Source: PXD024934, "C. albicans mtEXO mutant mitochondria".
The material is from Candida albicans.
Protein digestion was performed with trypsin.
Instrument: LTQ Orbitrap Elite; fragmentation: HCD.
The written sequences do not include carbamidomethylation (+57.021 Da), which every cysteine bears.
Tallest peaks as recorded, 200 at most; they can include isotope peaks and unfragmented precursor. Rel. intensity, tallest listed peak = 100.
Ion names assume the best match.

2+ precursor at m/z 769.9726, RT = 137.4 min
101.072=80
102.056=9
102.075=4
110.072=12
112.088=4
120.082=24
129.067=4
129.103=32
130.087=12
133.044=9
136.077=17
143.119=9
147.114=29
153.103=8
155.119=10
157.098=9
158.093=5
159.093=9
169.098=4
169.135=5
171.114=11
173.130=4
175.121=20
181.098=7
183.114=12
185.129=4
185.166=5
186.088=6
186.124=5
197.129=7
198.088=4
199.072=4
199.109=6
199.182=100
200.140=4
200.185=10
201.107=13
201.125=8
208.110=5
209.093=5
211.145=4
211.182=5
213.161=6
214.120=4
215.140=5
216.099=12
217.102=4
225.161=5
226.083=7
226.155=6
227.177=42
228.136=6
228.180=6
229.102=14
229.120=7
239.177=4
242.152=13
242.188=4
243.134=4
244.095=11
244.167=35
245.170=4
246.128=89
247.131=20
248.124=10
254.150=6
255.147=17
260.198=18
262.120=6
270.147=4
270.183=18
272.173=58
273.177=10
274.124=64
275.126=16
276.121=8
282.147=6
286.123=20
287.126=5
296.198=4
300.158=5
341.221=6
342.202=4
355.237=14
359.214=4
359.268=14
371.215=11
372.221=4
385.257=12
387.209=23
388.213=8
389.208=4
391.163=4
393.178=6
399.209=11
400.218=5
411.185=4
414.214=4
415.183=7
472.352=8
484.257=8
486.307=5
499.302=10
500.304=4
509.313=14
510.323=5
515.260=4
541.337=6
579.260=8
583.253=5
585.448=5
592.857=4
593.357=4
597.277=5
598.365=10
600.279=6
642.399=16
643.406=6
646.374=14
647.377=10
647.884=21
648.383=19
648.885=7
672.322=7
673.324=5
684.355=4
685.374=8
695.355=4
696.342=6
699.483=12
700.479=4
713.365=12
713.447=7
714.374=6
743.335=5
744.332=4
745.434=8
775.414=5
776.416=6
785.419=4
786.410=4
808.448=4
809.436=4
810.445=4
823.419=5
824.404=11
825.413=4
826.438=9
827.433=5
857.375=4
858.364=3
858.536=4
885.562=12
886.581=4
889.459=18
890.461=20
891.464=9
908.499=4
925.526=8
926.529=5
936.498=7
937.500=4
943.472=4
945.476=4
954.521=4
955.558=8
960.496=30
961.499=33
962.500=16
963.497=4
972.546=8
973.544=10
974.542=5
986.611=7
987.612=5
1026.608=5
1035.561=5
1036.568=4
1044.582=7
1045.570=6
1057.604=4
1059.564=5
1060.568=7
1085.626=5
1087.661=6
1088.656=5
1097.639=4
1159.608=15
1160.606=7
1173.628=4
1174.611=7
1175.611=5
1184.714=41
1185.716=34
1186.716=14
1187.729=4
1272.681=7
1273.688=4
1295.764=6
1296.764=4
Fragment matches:
immonium Q 101.072
immonium Q M+1 102.075
y1-H2O+ 129.103
y1-NH3+ 130.087
y1+ 147.114
immonium W 159.093
a2+ 199.182
a2+ M+1 200.185
b2+ 227.177
b2+ M+1 228.180
y2-H2O+ 242.188
y2+ 260.198
internal PTT-H2O 282.147
internal PTT 300.158
internal NLI 341.221
b3+ 355.237
y3+ 359.268
internal WNL 414.214
y4+ 472.352
y10++ 592.857
y10++ M+1 593.357
internal PTTWN 600.279
y11-H2O++ 647.884
y11-H2O++ M+1 648.383
y11-H2O++ M+2 648.885
y6+ 699.483
internal PTTWNL 713.365
internal PTTWNL M+1 714.374
y7+ 885.562
b8-H2O+ 936.498
b8-H2O+ M+1 937.500
y8+ 986.611
y8+ M+1 987.612
y9+ 1087.661
y9+ M+1 1088.656
y10+ 1184.714
y10+ M+1 1185.716
y10+ M+2 1186.716
y10+ M+3 1187.729
Peptide matches:
1. LIQPTTWNLIVLK (0.99)
Modifications: none; Calculated monoisotopic mass: 1537.9232 Da; Precursor mass error: +4.8 ppm; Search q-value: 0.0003; Organism: Candida albicans; Observed mass: 1537.931 Da